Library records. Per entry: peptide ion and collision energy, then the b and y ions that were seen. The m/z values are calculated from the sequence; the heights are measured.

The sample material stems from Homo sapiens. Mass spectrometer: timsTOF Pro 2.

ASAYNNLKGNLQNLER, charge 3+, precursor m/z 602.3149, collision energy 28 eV
393.177 296 b4
417.246 138 y3
460.235 316 b9(2+)
531.289 734 y4
536.299 321 y9(2+)
573.799 285 b11(2+)
592.841 392 y10(2+)
637.828 122 b12(2+)
649.862 433 y11(2+)
659.347 560 y5
706.884 836 y12(2+)
734.347 229 b7
772.431 265 y6
788.416 999 y13(2+)
815.913 428 b15(2+)
823.934 810 y14(2+)
867.450 290 y15(2+)
886.474 133 y7
943.496 347 y8
1033.506 357 b10
1071.591 168 y9
1184.675 219 y10

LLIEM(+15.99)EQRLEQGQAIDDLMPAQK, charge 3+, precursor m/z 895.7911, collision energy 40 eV
227.175 420 b2
340.259 390 b3
346.208 256 y3
443.261 999 y4
469.302 256 b4
515.273 469 b8(2+)
571.816 323 b9(2+)
574.302 262 y5
615.313 420 y11(2+)
616.337 414 b5
636.337 268 b10(2+)
643.824 384 y12(2+)
687.386 183 y6
700.366 305 b11(2+)
707.853 366 y13(2+)
728.877 378 b12(2+)
745.380 177 b6
772.375 554 y14(2+)
792.906 341 b13(2+)
802.413 231 y7
828.425 378 b14(2+)
828.917 603 y15(2+)
873.439 61 b7
884.967 457 b15(2+)
906.967 347 y16(2+)
917.440 542 y8
970.997 463 y17(2+)
999.994 183 b17(2+)
1029.540 323 b8
1030.524 554 y9
1035.518 396 y18(2+)
1056.536 262 b18(2+)
1101.561 366 y10
1109.036 329 y19(2+)
1122.056 238 b19(2+)
1142.624 268 b9
1173.557 341 y20(2+)
1229.620 341 y11
1230.099 396 y21(2+)
1271.666 207 b10
1286.641 280 y12
1399.725 274 b11
1414.699 274 y13
1456.746 329 b12

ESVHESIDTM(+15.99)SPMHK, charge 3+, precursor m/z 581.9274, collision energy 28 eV
284.172 642 y2
373.670 657 y6(2+)
415.212 407 y3
424.194 492 y7(2+)
449.201 999 b8(2+)
453.209 221 b4
481.707 735 y8(2+)
512.265 407 y4
573.243 585 b10(2+)
582.252 585 b5
599.297 178 y5
646.286 492 y11(2+)
669.284 357 b6
714.816 542 y12(2+)
746.332 164 y6
764.350 385 y13(2+)
799.335 742 b14(2+)
847.380 500 y7
897.395 400 b8
962.407 271 y8
998.443 500 b9
1162.523 150 y10
1232.510 164 b11

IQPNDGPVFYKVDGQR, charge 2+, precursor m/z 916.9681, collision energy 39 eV
360.199 999 y3
568.273 714 b5
625.294 493 b6
702.389 337 y6
821.415 285 b8
1208.642 636 y10
1265.664 156 y11
1473.737 337 b13
1591.786 143 y14

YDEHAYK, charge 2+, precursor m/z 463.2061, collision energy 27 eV
279.098 103 b2
310.176 579 y2
381.213 658 y3
408.140 396 b3
518.272 690 y4
545.199 500 b4
616.236 817 b5
647.315 539 y5
762.342 999 y6
779.299 95 b6

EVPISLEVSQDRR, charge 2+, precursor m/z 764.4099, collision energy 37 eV
326.171 619 b3
331.220 450 y2
439.255 999 b4
639.371 774 b6
760.406 859 y6
768.414 366 b7
954.514 633 b9
1197.600 605 b11

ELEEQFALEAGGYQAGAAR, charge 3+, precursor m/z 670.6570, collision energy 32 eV
243.134 166 b2
372.177 238 b3
374.215 166 y4
425.712 264 y9(2+)
445.252 452 y5
461.230 172 y10(2+)
525.752 244 y11(2+)
573.310 615 y6
582.294 130 y12(2+)
629.278 225 b5
736.374 260 y7
776.346 189 b6
793.395 573 y8
847.383 781 b7
850.417 999 y9
884.418 176 y17(2+)
921.454 384 y10
960.467 163 b8
1050.496 185 y11
1089.510 254 b9
1160.547 94 b10
1163.580 166 y12
1274.590 202 b12
1381.686 169 y14

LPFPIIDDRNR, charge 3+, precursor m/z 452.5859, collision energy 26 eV
280.649 405 y4(2+)
289.162 166 y2
358.213 222 b3
394.704 283 y6(2+)
445.263 87 y3
451.246 307 y7(2+)
499.773 999 y8(2+)
560.290 96 y4
568.349 70 b5
573.307 309 y9(2+)
621.833 468 y10(2+)
675.317 115 y5
788.401 59 y6
796.460 84 b7
901.485 23 y7
998.538 28 y8

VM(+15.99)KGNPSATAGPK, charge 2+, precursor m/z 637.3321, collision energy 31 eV
244.166 460 y2
247.111 741 b2
301.187 112 y3
372.224 146 y4
375.206 281 b3
432.228 561 b4
544.309 606 y6
546.270 393 b5
631.341 236 y7
728.394 707 y8
842.437 999 y9
899.458 876 y10
902.440 123 b9
973.477 438 b10
1027.553 763 y11

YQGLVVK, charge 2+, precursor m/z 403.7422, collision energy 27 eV
246.181 312 y2
292.129 485 b2
345.250 410 y3
349.151 473 b3
458.334 439 y4
462.235 312 b4
515.355 999 y5
561.303 173 b5
643.414 653 y6